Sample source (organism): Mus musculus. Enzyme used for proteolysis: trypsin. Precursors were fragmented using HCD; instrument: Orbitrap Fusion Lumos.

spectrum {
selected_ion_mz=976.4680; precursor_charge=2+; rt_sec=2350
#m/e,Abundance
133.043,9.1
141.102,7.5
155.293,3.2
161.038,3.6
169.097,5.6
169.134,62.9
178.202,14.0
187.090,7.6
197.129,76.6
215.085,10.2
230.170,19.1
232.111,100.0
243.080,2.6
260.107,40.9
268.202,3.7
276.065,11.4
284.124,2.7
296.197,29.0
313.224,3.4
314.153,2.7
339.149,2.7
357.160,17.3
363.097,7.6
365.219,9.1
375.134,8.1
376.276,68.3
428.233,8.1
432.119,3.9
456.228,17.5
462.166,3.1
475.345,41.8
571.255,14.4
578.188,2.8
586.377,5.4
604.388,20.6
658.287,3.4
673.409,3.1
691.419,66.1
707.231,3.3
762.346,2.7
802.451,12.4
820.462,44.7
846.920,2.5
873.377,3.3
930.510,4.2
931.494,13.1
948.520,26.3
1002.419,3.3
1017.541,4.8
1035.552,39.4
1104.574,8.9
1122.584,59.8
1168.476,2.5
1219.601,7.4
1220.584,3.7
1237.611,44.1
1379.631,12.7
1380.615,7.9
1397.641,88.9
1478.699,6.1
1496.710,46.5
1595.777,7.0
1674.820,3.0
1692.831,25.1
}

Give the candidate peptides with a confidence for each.
C[Carbamidomethyl]VPVVC[Carbamidomethyl]DSSQESEVK[TMT6plex]
Conf.: confident, 99%
Other contenders: n/a

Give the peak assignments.
133.043 -> a1, 169.134 -> internal-VP-CO, 197.129 -> internal-VP, 230.170 -> tag ion, 232.111 -> a2, 260.107 -> b2, 276.065 -> internal-C[Carbamidomethyl]D, 296.197 -> internal-VPV, 339.149 -> b3-H2O, 357.160 -> b3, 363.097 -> internal-C[Carbamidomethyl]DS, 375.134 -> internal-VC[Carbamidomethyl]D, 376.276 -> y1, 428.233 -> a4, 456.228 -> b4, 462.166 -> internal-VC[Carbamidomethyl]DS, 475.345 -> y2, 571.255 -> internal-PVVC[Carbamidomethyl]D, 586.377 -> y3-H2O, 604.388 -> y3, 658.287 -> internal-PVVC[Carbamidomethyl]DS, 673.409 -> y4-H2O, 691.419 -> y4, 802.451 -> y5-H2O, 820.462 -> y5, 846.920 -> y13++, 930.510 -> y6-H2O, 931.494 -> y6-NH3, 948.520 -> y6, 1017.541 -> y7-H2O, 1035.552 -> y7, 1104.574 -> y8-H2O, 1122.584 -> y8, 1219.601 -> y9-H2O, 1220.584 -> y9-NH3, 1237.611 -> y9, 1379.631 -> y10-H2O, 1380.615 -> y10-NH3, 1397.641 -> y10, 1478.699 -> y11-H2O, 1496.710 -> y11, 1595.777 -> y12, 1674.820 -> y13-H2O, 1692.831 -> y13